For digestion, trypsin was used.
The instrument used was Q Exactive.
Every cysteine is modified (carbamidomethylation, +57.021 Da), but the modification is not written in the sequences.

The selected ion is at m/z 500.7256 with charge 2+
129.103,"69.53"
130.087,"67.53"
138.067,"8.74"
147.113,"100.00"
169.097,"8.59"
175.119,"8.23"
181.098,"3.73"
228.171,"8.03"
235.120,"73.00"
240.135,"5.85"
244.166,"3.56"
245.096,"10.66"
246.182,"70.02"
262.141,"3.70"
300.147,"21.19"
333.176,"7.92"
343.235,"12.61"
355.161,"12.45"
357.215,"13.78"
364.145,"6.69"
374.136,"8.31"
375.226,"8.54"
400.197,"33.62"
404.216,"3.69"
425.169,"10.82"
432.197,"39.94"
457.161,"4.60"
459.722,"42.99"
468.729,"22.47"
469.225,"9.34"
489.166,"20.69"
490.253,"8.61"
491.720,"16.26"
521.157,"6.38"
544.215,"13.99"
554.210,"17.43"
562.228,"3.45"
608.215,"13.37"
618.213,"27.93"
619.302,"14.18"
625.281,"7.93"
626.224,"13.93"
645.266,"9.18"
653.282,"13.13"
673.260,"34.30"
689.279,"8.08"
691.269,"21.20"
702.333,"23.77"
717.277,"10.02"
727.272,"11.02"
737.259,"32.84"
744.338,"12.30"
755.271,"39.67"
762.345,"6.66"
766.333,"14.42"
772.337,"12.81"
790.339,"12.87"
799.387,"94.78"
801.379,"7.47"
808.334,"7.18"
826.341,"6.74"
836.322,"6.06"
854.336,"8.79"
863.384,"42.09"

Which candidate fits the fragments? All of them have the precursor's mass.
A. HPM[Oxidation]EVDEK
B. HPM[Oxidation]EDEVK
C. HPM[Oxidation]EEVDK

B, that is, HPM[Oxidation]EDEVK.

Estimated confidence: 99%
Ions assigned: 147.113: y1 | 799.387: y7-CH4SO | 235.120: b2 | 246.182: y2 | 129.103: y1-H2O | 130.087: y1-NH3 | 863.384: y7 | 432.197: y7 2+ | 755.271: b6 | 400.197: y7-CH4SO 2+ | 737.259: b6-H2O | 618.213: internal PM[Oxidation]EDE | 702.333: y6-CH4SO | 468.729: prec-CH4SO 2+ | 691.269: b6-CH4SO | 489.166: internal PM[Oxidation]ED | 491.720: prec-H2O 2+ | 766.333: y6 | 619.302: y5 | 626.224: b5 | 357.215: y3-H2O | 608.215: b5-H2O | 790.339: b7-CH4SO | 727.272: a6 | 245.096: internal PM[Oxidation] | 717.277: internal PM[Oxidation]EDEV | 854.336: b7 | 490.253: y4 | 375.226: y3 | 228.171: y2-H2O | 826.341: a7 | 364.145: b3-H2O | 521.157: internal M[Oxidation]EDE | 836.322: b7-H2O | 562.228: b5-CH4SO